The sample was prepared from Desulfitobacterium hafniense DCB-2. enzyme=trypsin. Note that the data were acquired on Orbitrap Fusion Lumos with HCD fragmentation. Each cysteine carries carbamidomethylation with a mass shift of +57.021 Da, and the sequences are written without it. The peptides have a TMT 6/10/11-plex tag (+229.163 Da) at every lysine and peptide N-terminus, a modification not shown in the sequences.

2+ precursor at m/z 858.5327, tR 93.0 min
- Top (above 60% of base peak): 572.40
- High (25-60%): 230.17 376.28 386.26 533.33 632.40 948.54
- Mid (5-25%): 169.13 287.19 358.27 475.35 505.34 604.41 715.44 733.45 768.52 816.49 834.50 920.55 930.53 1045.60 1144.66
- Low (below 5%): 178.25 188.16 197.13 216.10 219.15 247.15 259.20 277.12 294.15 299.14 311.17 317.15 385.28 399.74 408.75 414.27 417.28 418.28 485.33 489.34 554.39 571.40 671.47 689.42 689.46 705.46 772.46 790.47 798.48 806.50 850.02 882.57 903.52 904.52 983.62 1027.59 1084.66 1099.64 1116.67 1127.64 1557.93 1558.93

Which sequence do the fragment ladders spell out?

The uncharged mass of the precursor at m/z 858.5327 (2+) is 1715.051 Da.

y series, reading in from the C-terminus, initial value water plus a proton (19.018):
y1 376.28: +357.26 = K(+229.16)
y2 475.35: +99.07 = V
y3 572.40: +97.05 = P
y4 671.47: +99.07 = V
y5 768.52: +97.05 = P
y6 882.57: +114.05 = N
y7 983.62: +101.05 = T
y8 1084.66: +101.04 = T
Going from the last y ion to the whole peptide (MH+): 631.40 = a gap, left open

b-ion series, N-terminus onward, starting at 1.007 (a proton):
b1 287.19: +286.18 = G with the terminal +229.16
b2 386.26: +99.07 = V
b3 533.33: +147.07 = F
b4 632.40: +99.07 = V
b5 733.45: +101.05 = T
b6 834.50: +101.05 = T
b7 948.54: +114.04 = N
b8 1045.60: +97.06 = P
b9 1144.66: +99.06 = V
Gap between the last b ion and the whole peptide (MH+, less water): 553.39 = a gap, left open

Peptide: GVFVTTNPVPVK | calculated mass: 1715.039 Da.

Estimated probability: 99%
Peak assignments: 169.13 = int(PV-CO); 197.13 = int(PV); 216.10 = int(TN); 219.15 = int(VF-CO); 230.17 = cleaved tag; 247.15 = int(VF); 259.20 = a1; 287.19 = b1; 299.14 = int(TTN-H2O); 311.17 = int(NPV); 317.15 = int(TTN); 358.27 = a2; 376.28 = y1; 386.26 = b2; 475.35 = y2; 505.34 = a3; 533.33 = b3; 554.39 = y3-H2O; 572.40 = y3; 604.41 = a4; 632.40 = b4; 671.47 = y4; 705.46 = a5; 715.44 = y11++; 733.45 = b5; 768.52 = y5; 806.50 = a6; 816.49 = b6-H2O; 834.50 = b6; 850.02 = precursor-NH3++; 882.57 = y6; 920.55 = a7; 930.53 = b7-H2O; 948.54 = b7; 983.62 = y7; 1027.59 = b8-H2O; 1045.60 = b8; 1084.66 = y8; 1116.67 = a9; 1127.64 = b9-NH3; 1144.66 = b9